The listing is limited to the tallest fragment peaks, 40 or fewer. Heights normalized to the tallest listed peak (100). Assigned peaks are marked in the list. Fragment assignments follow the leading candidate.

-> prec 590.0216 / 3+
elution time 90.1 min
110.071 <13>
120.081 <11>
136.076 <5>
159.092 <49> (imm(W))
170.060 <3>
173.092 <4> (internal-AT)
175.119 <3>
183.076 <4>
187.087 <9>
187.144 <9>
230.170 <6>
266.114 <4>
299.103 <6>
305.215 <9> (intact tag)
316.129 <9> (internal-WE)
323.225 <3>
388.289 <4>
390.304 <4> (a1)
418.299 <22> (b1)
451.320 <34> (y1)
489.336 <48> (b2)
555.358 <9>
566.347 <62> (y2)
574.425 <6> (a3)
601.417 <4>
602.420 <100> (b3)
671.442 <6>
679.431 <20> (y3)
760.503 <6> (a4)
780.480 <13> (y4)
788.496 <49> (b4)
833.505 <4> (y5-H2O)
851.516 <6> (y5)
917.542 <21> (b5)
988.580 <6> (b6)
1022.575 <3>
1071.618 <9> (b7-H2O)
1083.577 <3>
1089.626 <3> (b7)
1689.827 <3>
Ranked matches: {"[TMTpro]-LAIWEATLDK[TMTpro]": "confident"}
Mass error: +0.1 ppm
Bond coverage: 9 of 9
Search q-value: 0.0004
Source protein: DUF155 domain-containing protein (Rmnd1, Q1W176)
Species: Rattus norvegicus
Order taken from the database: none

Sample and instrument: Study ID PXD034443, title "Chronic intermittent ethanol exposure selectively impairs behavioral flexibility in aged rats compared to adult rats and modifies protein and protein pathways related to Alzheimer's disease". The sample derives from Rattus norvegicus. Sample details: material: hippocampus; time: young adult (8 weeks old at start); tmt mix: ethanol gavage and water gavage rats; fraction: 13. The digestion used trypsin. Instrument: Q Exactive HF.